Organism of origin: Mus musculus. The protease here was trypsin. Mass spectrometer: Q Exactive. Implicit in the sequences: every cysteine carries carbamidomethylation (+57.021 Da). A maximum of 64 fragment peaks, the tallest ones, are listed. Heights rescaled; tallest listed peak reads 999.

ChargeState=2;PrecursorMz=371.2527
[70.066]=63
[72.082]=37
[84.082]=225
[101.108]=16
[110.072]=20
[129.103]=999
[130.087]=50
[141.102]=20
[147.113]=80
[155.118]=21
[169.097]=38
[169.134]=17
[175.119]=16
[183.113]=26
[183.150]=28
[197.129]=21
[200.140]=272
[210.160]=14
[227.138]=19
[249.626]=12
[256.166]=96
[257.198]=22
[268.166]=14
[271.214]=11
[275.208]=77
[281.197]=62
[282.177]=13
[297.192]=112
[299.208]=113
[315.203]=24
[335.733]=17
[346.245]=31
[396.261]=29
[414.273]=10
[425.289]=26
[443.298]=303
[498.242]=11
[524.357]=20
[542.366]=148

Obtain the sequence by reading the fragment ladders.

The precursor ion at m/z 371.2527 carries charge 2+, so its neutral mass is 740.491 Da.

Beginning at water plus a proton (19.018), read the y ions from the C-terminus:
y1 147.113: +128.095 = K
y2 275.208: +128.095 = K
y3 346.245: +71.037 = A
y4 443.298: +97.053 = P
y5 542.366: +99.068 = V
Final y -> MH+: 199.13 = a gap that fits A + K (order open)

b-ion series, N-terminus onward, starting at 1.007 (a proton):
b2 200.140: +199.133 = a gap that fits A + K (order open)
b3 299.208: +99.068 = V
b4 396.261: +97.053 = P
What remains between the final b ion and the whole peptide (MH+, less water)? 327.23 = an unresolved gap

Partial sequence: {199.133}VPAKK.

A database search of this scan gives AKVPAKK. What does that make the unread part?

The gap of 199.133 is AK, calculated 199.132.
Total: 740.491 Da calculated, 740.491 Da from the precursor.

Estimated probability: 99%
Peak assignments: P immonium 70.066, V immonium 72.082, K-NH3 immonium 84.082, K immonium 101.108, y1-H2O 129.103, y1-NH3 130.087, internal PA-CO 141.102, y1 147.113, internal PA 169.097, internal VP-CO 169.134, b2-NH3 183.113, internal VP 197.129, b2 200.140, y2-H2O 257.198, internal VPA 268.166, a3 271.214, y2 275.208, b3-H2O 281.197, internal PAK 297.192, b3 299.208, y6(2+) 335.733, y3 346.245, b4 396.261, y4-H2O 425.289, y4 443.298, y5 542.366